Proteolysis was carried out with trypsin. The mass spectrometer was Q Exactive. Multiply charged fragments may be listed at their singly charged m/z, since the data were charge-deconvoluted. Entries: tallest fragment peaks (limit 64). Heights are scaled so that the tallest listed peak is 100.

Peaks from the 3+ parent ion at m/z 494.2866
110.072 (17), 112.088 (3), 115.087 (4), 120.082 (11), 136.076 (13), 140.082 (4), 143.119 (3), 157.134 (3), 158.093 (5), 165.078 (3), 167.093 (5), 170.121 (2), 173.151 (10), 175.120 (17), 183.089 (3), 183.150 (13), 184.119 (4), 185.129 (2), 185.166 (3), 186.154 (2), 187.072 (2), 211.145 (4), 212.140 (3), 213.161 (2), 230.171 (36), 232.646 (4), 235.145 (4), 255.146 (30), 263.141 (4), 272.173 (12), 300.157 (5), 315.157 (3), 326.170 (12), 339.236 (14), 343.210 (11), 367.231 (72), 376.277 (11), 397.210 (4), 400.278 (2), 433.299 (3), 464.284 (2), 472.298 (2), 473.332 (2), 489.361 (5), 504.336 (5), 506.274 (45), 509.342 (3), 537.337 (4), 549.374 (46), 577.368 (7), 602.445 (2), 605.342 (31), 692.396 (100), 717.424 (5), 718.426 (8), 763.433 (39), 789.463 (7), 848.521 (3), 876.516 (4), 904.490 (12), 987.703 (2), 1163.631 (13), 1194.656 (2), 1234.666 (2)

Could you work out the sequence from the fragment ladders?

The precursor appears at m/z 494.2866 with charge 3+; its neutral mass is 1479.838 Da.

Starting from water plus a proton (19.018), the y series reads from the C-terminus:
y1 175.120: +156.102 = R
y2 272.173: +97.053 = P
y3 343.210: +71.037 = A
y4 506.274: +163.064 = Y
y5 605.342: +99.068 = V
y6 718.426: +113.084 = L/I
y7 789.463: +71.037 = A
y8 904.490: +115.027 = D
Last y ion to MH+: 576.36 = a stretch of undetermined residues

b-ion series, N-terminus onward, starting at 1.007 (a proton):
b1 367.231: +366.224 = H with the terminal +229.16
b2 464.284: +97.053 = P
b3 577.368: +113.084 = L/I
b4 692.396: +115.028 = D
b5 763.433: +71.037 = A
b6 876.516: +113.083 = L/I

The peptide matched here is [TMT6plex]-HPLDALVYAPR; its mass is calculated as 1479.840 Da. The masses do not tell L from I, so that choice is not read from the ladders.

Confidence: near certain
What each peak is: b4 692.396; b1 367.231; a3 549.374; y4 506.274; b5 763.433; tag ion 230.171; y5 605.342; y2-NH3 255.146; Imm-H 110.072; y1 175.120; a1 339.236; internal-PL-CO 183.150; Imm-Y 136.076; y8 904.490; internal-PLD 326.170; y2 272.173; y3 343.210; y6 718.426; y7 789.463; b3 577.368; internal-LDA 300.157; y1-NH3 158.093; b6 876.516; b2^2 232.646; internal-PL 211.145; b1^2 184.119; internal-VY-CO 235.145; internal-PLDA 397.210; internal-VY 263.141; internal-LV-CO 185.166; internal-AL-CO 157.134; Imm-R-NH3 112.088; a6 848.521; internal-AL 185.129; internal-LV 213.161; b2 464.284; internal-DA 187.072